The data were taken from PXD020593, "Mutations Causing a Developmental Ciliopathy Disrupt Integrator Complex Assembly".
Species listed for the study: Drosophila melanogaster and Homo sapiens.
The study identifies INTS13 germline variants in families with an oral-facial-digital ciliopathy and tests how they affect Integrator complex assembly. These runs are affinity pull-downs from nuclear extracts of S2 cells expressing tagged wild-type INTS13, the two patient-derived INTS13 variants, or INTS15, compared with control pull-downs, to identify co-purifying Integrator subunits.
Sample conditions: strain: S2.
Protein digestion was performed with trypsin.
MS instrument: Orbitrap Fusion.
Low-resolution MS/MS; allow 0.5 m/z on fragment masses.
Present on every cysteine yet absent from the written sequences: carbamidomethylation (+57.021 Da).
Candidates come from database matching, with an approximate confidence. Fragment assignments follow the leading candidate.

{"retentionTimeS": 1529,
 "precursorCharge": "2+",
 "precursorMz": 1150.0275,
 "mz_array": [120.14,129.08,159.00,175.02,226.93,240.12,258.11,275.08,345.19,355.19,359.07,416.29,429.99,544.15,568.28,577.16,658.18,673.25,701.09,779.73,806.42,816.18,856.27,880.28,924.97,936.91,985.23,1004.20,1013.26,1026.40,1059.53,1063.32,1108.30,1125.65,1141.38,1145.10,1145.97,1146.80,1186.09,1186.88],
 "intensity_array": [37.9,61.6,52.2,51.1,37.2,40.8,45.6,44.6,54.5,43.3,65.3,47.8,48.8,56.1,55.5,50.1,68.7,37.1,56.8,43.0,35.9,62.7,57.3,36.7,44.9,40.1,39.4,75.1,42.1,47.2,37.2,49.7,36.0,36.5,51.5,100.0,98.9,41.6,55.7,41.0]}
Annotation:
175.02,y1
345.19,y3
416.29,y4
544.15,y5
673.25,y6
1004.20,y9
359.07,b4
429.99,b5
577.16,b6
658.18,b7-18
120.14,imm(F)
Suggested sequence: ATGEAFVQFESQDDTEQALGR - fairly confident, 90%
Modified residues: none
Elemental formula: C97H147N27O38
Precursor error: +0.2 ppm
Intensity explained: 29%
Bond coverage: 9 of 20
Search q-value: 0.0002
Protein match: Glorund, isoform D (glo, A0ACD4DAT6)
Residues whose order the peaks leave open: A1-E4, V7-Q12, D13-T15, L19-G20